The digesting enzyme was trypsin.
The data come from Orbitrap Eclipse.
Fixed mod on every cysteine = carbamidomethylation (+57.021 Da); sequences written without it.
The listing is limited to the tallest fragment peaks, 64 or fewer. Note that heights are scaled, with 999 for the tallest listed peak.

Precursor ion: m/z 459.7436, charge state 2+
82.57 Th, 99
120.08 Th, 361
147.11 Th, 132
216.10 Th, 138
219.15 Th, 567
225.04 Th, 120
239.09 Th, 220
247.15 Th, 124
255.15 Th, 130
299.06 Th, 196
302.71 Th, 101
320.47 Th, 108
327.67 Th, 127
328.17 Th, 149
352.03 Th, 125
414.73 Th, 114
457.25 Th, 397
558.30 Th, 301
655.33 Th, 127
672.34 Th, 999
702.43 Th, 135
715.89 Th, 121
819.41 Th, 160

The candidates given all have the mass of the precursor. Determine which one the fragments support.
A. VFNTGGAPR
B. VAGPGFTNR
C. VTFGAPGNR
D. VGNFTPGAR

Chosen: A (VFNTGGAPR). Matched fragment ions of the b and y series: 5 for A, 1 for B, 1 for C and 1 for D.

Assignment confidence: very strong
What each peak is: 457.25 is y5, 558.30 is y6, 672.34 is y7, 819.41 is y8, 247.15 is b2, 255.15 is y2-17, 327.67 is y7-18^2, 219.15 is a2, 216.10 is int NT, 120.08 is imm(F)